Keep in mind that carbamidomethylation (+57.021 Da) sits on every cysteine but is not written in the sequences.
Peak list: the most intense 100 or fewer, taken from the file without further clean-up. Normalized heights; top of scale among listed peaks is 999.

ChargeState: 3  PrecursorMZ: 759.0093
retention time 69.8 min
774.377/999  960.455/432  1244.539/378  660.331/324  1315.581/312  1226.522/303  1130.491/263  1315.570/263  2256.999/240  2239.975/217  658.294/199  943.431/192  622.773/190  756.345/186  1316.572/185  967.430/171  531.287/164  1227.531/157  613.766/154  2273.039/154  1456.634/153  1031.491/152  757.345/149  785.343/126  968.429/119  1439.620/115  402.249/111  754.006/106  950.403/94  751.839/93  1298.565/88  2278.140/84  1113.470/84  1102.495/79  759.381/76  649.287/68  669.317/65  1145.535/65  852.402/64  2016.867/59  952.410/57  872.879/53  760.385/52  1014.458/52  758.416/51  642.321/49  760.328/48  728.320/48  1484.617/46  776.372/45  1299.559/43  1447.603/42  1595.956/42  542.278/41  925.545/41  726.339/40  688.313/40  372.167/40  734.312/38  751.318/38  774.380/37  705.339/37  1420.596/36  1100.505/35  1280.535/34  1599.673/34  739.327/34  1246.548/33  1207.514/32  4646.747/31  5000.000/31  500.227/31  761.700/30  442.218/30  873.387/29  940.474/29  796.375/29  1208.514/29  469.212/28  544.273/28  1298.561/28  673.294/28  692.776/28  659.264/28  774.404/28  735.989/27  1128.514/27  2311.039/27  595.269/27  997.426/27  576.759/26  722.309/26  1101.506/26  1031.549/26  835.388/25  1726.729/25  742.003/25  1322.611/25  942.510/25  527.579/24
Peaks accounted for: 774.377 y6 | 960.455 y7 | 1244.539 b9 | 660.331 y5 | 1226.522 b9-H2O | 1130.491 b8 | 1315.570 b10 | 658.294 b10^2 | 943.431 y7-NH3 | 622.773 b9^2 | 1316.572 b10 M+1 | 967.430 b7 | 531.287 y4 | 1227.531 b9-H2O M+1 | 613.766 b9-H2O^2 | 1031.491 y8 | 968.429 b7 M+1 | 402.249 y3 | 950.403 b7-NH3 | 1113.470 b8-NH3 | 1102.495 a8 | 649.287 b10-H2O^2 | 1145.535 y9 | 852.402 b6 | 2016.867 y15-NH3 | 872.879 b13^2 | 1014.458 y8-NH3 | 642.321 y5-H2O | 1484.617 b11-NH3 | 1299.559 b10-NH3 M+1 | 542.278 b4 | 688.313 b5-NH3 | 372.167 int. NAW | 751.318 b11^2 | 705.339 b5 | 873.387 b13^2 M+1 | 1298.561 b10-NH3 | 1128.514 y9-NH3 | 835.388 b6-NH3 | 1726.729 b13-H2O
Proposed peptide: QLYHYFDYNAWNEELNR [0.99]
Theoretical neutral mass: 2274.0130 Da
Matched intensity: 61%
Cleavages seen: 11 of 16
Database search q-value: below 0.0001
Precursor neutral mass: 2274.006 Da
Residues whose order the peaks leave open: Q1-H4, L15-R17

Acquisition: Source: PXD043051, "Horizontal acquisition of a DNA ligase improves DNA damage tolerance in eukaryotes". The analysed material came from Adineta vaga. The sample: material: whole animal soluble protein extract. Proteolytic enzyme: trypsin. Recorded on timsTOF Pro.